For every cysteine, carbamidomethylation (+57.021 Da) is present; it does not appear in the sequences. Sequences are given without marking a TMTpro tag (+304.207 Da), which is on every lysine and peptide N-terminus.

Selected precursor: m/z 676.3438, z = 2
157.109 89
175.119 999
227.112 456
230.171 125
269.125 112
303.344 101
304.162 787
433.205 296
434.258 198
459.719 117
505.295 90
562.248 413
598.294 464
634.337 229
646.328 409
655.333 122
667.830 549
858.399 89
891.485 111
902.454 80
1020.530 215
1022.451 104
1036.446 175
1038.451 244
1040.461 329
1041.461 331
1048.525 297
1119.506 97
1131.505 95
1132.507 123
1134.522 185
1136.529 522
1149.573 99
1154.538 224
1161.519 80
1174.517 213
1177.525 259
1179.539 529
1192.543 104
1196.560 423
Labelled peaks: y1-H2O (157.109), y1 (175.119), y2 (304.162), y3 (433.205), b1 (434.258), y7 2+ (459.719), b2 (505.295), y4 (562.248), b3 (634.337), precursor-NH3 2+ (667.830), b5-NH3 (902.454), a6 (1020.530), b6 (1048.525)
Leading candidate: EAEREEER
Chance of being right: 0.99
Modified residues: only the fixed ones; Molecular formula: C48[13C]7H91N15[15N]2O22; Observed mass: 1350.673 Da

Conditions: The sample derives from Rattus norvegicus. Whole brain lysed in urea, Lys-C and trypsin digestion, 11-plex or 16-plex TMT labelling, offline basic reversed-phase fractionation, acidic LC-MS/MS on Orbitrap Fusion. Experimental condition: material: whole brain. Protease used: trypsin. Instrument = Orbitrap Fusion; fragmentation = HCD.